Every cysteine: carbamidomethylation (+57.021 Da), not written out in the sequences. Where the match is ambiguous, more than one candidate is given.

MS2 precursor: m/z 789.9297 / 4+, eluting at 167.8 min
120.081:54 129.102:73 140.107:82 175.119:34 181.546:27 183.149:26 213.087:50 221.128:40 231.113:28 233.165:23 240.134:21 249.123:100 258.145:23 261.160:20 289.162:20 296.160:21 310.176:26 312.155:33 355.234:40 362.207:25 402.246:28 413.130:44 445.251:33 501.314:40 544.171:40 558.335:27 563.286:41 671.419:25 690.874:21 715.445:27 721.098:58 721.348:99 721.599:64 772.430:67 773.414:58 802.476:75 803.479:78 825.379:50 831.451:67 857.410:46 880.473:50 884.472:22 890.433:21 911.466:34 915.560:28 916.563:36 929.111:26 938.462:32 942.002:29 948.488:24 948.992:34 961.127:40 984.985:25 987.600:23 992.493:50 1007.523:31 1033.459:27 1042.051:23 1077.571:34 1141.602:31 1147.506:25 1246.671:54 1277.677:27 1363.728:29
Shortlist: {"GVTFLFPIQAK(prop)TFHHVYSGK(prop)DLIAQAR": 0.35}
Precursor neutral mass: 3155.690 Da
Annotation:
120.081 54 imm(F)
129.102 73 a2
140.107 82 ?
175.119 34 y1
181.546 27 ?
183.149 26 ?
213.087 50 ?
221.128 40 ?
231.113 28 ?
233.165 23 ?
240.134 21 b3-H2O
249.123 100 ?
258.145 23 b3
261.160 20 ?
289.162 20 ?
296.160 21 ?
310.176 26 ?
312.155 33 ?
355.234 40 ?
362.207 25 int. TFL
402.246 28 ?
413.130 44 ?
445.251 33 y4
501.314 40 ?
544.171 40 ?
558.335 27 y5
563.286 41 ?
671.419 25 y6
690.874 21 ?
715.445 27 ?
721.098 58 ?
721.348 99 ?
721.599 64 ?
772.430 67 ?
773.414 58 ?
802.476 75 ?
803.479 78 ?
825.379 50 ?
831.451 67 y21 3+
857.410 46 ?
880.473 50 y22 3+
884.472 22 ?
890.433 21 ?
911.466 34 ?
915.560 28 ?
916.563 36 ?
929.111 26 ?
938.462 32 ?
942.002 29 ?
948.488 24 ?
948.992 34 ?
961.127 40 ?
984.985 25 ?
987.600 23 ?
992.493 50 ?
1007.523 31 ?
1033.459 27 ?
1042.051 23 y17 2+
1077.571 34 y18 2+
1141.602 31 y19 2+
1147.506 25 ?
1246.671 54 y21 2+
1277.677 27 y11
1363.728 29 ?

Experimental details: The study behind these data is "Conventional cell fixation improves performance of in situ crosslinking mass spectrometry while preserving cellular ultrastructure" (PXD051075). The study covers Escherichia coli and Homo sapiens. Recorded for this sample: strain: A549; material: cells; treatment: 4% formaldehyde fixation; dose: 1 mM labeling reagent; time: 30 min labeling; medium: Ham's F-12K with 10% FBS. Protease: trypsin. Acquisition: HCD on Orbitrap Eclipse.